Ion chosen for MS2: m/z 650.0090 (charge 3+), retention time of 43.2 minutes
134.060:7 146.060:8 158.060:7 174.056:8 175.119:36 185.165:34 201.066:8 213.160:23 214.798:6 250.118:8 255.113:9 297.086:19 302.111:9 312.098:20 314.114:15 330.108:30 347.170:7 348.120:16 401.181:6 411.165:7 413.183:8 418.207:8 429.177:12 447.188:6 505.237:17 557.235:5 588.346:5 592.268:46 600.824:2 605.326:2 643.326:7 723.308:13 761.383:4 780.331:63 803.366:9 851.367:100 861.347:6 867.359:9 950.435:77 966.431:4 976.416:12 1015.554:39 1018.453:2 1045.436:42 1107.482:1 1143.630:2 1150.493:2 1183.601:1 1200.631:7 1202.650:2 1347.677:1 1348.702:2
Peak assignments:
588.35  y5
1015.55  y9
1143.63  y10 +Q
1200.63  y11 +G
600.82  y11^2
761.38  y14^2 +SSF
213.16  b2 +VL
1183.60  y11-17
185.17  a2
ID: VLVDSSFGQPTTQGEVRK (prob. 90%)
Calculated mass: 1947.0062 Da | Intensity explained: 15% | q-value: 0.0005 | Source protein: Cleavage and polyadenylation specificity factor subunit 1 (Cpsf1, Q9EPU4) | Species: Mus musculus | Measured neutral mass: 1947.005 Da | Stretches of unproven order: V1-L2, V3-D4, S5-F7, P10-Q13, G14-K18

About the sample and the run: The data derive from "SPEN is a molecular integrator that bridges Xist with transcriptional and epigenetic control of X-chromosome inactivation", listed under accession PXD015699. Source species: Mus musculus. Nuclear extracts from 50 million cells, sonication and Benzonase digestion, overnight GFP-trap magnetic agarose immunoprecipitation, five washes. Experimental condition: material: nuclear extract; extract: GFP-trap immunoprecipitate. Digest: trypsin. Recorded with HCD fragmentation (instrument: Q Exactive HF-X).